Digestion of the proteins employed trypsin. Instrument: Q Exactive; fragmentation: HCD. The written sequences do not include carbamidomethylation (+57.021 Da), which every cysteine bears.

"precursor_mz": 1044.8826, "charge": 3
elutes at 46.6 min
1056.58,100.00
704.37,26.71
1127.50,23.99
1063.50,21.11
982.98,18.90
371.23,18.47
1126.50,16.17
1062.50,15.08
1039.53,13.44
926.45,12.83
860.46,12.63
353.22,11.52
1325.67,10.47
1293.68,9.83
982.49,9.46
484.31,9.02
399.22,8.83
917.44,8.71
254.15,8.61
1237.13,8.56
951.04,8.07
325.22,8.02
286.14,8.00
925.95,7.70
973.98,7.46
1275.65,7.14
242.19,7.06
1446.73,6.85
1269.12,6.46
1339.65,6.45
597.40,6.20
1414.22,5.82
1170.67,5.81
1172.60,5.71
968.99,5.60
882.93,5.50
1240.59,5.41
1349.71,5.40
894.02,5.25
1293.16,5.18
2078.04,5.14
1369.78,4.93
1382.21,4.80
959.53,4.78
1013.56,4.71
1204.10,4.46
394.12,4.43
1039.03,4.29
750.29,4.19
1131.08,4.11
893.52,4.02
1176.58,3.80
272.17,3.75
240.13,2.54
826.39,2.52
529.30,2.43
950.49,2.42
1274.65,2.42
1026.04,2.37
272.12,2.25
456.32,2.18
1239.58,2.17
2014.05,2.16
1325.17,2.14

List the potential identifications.
1. IKEILEM(ox)DEDDRFISLIPVGVPAYTPR (99%)

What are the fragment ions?
y10+ = 1056.58 | y6+ = 704.37 | b16++ iso1 = 982.98 | b3+ = 371.23 | b15++ iso1 = 926.45 | y8+ = 860.46 | b3-H2O+ = 353.22 | y23-CH4SO++ iso1 = 1293.68 | b16++ = 982.49 | b4+ = 484.31 | b15-NH3++ = 917.44 | int(PVG) = 254.15 | y17++ = 951.04 | b15++ = 925.95 | b16-NH3++ = 973.98 | b2+ = 242.19 | b5+ = 597.40 | y16++ iso1 = 894.02 | y23-CH4SO++ = 1293.16 | y13+ = 1369.78 | y9+ = 959.53 | y21++ = 1204.10 | b17++ = 1039.03 | y16++ = 893.52 | y2+ = 272.17 | a4+ = 456.32 | y23++ = 1325.17

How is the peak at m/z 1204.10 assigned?
m/z 1204.10 represents y21++, namely the last 21 residues (MDEDDRFISLIPVGVPAYTPR), charge 2+.

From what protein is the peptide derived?
Nitroreductase (Cthe_3037, A3DJV4, Acetivibrio thermocellus), residues 172 to 198.